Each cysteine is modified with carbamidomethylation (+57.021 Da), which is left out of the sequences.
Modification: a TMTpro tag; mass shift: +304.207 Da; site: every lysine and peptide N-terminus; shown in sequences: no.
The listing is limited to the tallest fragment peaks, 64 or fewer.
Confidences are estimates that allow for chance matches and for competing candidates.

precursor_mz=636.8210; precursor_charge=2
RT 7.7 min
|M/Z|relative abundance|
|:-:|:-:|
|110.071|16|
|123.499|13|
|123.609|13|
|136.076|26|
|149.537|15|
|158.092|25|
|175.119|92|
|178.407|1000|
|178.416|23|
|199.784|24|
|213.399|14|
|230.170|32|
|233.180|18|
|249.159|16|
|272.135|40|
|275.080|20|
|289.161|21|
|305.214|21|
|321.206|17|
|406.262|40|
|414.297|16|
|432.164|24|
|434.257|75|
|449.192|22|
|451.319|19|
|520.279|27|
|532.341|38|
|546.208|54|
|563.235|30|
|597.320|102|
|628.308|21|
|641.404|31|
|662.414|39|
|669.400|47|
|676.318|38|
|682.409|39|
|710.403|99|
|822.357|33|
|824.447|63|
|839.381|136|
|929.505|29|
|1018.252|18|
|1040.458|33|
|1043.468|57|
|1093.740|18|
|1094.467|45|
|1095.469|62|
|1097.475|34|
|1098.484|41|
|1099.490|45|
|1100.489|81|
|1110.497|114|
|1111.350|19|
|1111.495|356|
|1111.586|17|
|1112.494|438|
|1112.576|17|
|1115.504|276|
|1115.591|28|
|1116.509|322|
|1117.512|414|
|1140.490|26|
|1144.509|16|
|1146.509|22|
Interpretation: EYINCNR (very strong, 99%)
Intensity explained: 20%; Bond coverage: 6 of 6; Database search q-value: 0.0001; Organism: Homo sapiens; Order taken from the database: none
Explained peaks:
immonium Y 136.08
y1-NH3+ 158.09
y1+ 175.12
y2-NH3+ 272.14
y2+ 289.16
whole tag 305.21
a1+ 406.26
y3-NH3+ 432.16
b1+ 434.26
y3+ 449.19
y4-NH3+ 546.21
y4+ 563.24
b2+ 597.32
precursor-NH3++ 628.31
y5+ 676.32
a3+ 682.41
b3+ 710.40
y6-NH3+ 822.36
b4+ 824.45
y6+ 839.38

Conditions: Origin (species): Homo sapiens. Protease: trypsin. Instrument: Orbitrap Fusion Lumos; fragmentation: HCD.